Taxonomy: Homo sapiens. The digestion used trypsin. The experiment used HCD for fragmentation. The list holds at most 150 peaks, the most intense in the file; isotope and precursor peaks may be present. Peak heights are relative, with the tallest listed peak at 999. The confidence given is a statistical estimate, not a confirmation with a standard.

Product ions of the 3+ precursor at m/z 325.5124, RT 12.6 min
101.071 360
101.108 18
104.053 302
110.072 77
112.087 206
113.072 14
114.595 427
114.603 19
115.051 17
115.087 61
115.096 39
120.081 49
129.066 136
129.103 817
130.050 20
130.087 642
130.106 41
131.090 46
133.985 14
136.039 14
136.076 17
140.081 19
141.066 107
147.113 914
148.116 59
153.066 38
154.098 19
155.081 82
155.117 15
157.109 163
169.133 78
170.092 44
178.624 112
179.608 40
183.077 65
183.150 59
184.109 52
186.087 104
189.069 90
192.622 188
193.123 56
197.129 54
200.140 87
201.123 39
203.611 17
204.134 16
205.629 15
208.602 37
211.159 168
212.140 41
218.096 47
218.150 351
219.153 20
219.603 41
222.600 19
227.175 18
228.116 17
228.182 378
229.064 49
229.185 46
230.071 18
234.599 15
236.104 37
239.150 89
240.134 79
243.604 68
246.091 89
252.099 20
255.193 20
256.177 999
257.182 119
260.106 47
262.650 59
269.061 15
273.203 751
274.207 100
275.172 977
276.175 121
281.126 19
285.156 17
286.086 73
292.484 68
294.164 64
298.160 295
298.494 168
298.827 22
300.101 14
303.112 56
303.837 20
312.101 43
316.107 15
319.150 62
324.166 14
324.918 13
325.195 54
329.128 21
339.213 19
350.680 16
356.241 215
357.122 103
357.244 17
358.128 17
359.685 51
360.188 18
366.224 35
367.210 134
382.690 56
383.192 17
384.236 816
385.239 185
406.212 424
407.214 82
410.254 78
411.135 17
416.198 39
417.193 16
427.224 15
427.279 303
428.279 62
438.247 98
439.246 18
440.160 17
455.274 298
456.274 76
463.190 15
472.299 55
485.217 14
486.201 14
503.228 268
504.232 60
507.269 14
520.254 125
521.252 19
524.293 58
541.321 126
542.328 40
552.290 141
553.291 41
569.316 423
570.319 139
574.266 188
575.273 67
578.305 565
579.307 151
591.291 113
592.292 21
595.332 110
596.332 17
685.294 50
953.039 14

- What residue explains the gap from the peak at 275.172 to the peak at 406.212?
  The spacing comes out at 131.040. That corresponds to methionine (M), residue mass 131.040.

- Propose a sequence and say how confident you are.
  RVQANMGAK
Confidence: 99%

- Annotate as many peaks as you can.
  101.07 imm. Q, 101.11 imm. K, 104.05 imm. M, 112.09 imm. R-NH3, 120.08 b2-NH3++, 129.07 internal GA, 129.10 y1-H2O, 130.09 y1-NH3, 130.11 y1-H2O M+1, 131.09 y1-NH3 M+1, 147.11 y1, 148.12 y1 M+1, 184.11 b3-NH3++, 186.09 internal AN, 189.07 internal MG, 192.62 b3++, 193.12 b3++ M+1, 200.14 y2-H2O, 201.12 y2-NH3, 203.61 y4++, 218.10 internal NM-CO, 218.15 y2, 219.15 y2 M+1, 228.18 a2, 229.19 a2 M+1, 239.15 b2-NH3, 246.09 internal NM, 256.18 b2, 257.18 b2 M+1, 260.11 internal MGA, 275.17 y3, 276.18 y3 M+1, 303.11 internal NMG, 350.68 b6++, 356.24 a3, 357.24 a3 M+1, 366.22 b3-H2O, 367.21 b3-NH3, 384.24 b3, 385.24 b3 M+1, 406.21 y4, 407.21 y4 M+1, 427.28 a4, 428.28 a4 M+1, 438.25 b4-NH3, 455.27 b4, 456.27 b4 M+1, 503.23 y5-NH3, 504.23 y5-NH3 M+1, 520.25 y5, 521.25 y5 M+1, 541.32 a5, 542.33 a5 M+1, 552.29 b5-NH3, 553.29 b5-NH3 M+1, 569.32 b5, 570.32 b5 M+1, 574.27 y6-NH3, 575.27 y6-NH3 M+1, 591.29 y6, 592.29 y6 M+1